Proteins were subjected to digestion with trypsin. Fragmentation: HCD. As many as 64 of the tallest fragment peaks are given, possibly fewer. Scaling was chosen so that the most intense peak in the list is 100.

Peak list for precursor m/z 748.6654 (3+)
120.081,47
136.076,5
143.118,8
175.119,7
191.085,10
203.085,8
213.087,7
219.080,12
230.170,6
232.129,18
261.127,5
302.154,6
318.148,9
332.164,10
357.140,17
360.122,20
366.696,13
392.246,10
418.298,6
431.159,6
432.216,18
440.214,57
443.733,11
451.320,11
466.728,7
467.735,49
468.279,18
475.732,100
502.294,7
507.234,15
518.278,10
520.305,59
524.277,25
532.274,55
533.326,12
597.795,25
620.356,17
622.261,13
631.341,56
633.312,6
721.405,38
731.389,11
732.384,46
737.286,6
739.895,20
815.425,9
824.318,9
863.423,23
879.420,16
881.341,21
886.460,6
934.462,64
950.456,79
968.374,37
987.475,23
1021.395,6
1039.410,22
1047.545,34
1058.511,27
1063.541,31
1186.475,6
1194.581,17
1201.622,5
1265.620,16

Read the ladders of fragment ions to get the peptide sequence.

The precursor ion (m/z 748.6654, charge 3+) has a neutral mass of 2242.974 Da.

Start at 19.018 (water plus a proton) and follow the y series from the C-terminus:
y1 175.119: +156.101 = R
y ion 507.234: +332.115 = unidentified residues
y ion 622.261: +115.027 = D
y ion 737.286: +115.025 = D
y ion 824.318: +87.032 = S
y ion 881.341: +57.023 = G
y ion 968.374: +87.033 = S
y ion 1039.410: +71.036 = A
y ion 1186.475: +147.065 = F
Delta mass, final y ion to intact peptide (MH+): 1057.51 = unidentified residues

Beginning at a proton (1.007), read the b ions from the N-terminus:
b1 468.279: +467.272 = Y with the terminal +304.21
b2 631.341: +163.062 = Y
b4 815.425: +184.084 = possibly P + S (order not shown)
b6 987.475: +172.050 = possibly D + G (order not shown)
b7 1058.511: +71.036 = A

Putting the steps together: (+304.21)-YY[184.084 Da][172.050 Da]AFASGSDD[332.115 Da]R. This is not a full sequence.

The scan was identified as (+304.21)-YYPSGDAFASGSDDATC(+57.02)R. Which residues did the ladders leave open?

184.084 = PS (calculated 184.085)
172.050 = GD (calculated 172.048)
332.115 = ATC(+57.02) (calculated 332.115)
Total: 2242.976 Da calculated, 2242.974 Da from the precursor.

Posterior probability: 0.99
Labelled peaks: 175.12 [y1] | 507.23 [y4] | 622.26 [y5] | 737.29 [y6] | 824.32 [y7] | 881.34 [y8] | 968.37 [y9] | 1039.41 [y10] | 1186.48 [y11] | 468.28 [b1] | 631.34 [b2] | 815.43 [b4] | 987.48 [b6] | 1058.51 [b7] | 1021.40 [y10-H2O] | 357.14 [int. PSGD] | 120.08 [Imm-F] | 136.08 [Imm-Y]